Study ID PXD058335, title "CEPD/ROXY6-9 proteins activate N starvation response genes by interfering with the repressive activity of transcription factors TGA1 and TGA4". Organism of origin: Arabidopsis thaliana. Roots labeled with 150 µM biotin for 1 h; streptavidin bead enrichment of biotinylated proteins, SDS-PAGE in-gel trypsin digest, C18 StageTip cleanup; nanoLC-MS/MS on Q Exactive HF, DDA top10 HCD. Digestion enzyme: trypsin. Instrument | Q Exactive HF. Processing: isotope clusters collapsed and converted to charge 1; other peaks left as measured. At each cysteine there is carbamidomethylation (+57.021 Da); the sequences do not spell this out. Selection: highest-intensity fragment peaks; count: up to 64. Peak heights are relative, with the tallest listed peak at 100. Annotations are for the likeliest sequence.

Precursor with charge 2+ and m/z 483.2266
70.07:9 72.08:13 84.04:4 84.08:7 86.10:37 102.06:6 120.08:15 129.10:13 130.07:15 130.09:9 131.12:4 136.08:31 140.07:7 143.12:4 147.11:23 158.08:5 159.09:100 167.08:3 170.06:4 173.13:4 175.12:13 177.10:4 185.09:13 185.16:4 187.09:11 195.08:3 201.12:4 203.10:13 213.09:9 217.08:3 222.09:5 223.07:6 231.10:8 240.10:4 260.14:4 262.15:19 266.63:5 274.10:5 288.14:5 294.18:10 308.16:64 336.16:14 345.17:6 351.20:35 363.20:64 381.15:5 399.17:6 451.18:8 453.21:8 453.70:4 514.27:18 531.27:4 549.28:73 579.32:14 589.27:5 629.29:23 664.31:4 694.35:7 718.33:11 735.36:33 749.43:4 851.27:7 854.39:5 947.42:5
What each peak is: 84.04: imm E-H2O | 102.06: a1 | 159.09: imm W | 175.12: y1 | 203.10: a2 | 213.09: b2-H2O | 231.10: b2 | 260.14: internal-TW-CO | 262.15: y2 | 266.63: y4-NH3++ | 288.14: internal-TW | 363.20: y3 | 399.17: b3-H2O | 531.27: y4-H2O | 549.28: y4 | 718.33: y5-NH3 | 735.36: y5
Proposed peptide: ETWWTSR
How sure: 0.99
PTMs: none | Chemical formula: C44H60N12O13 | Precursor error: -1.7 ppm | Bonds covered: 5 of 6 | Neutral mass: 964.439 Da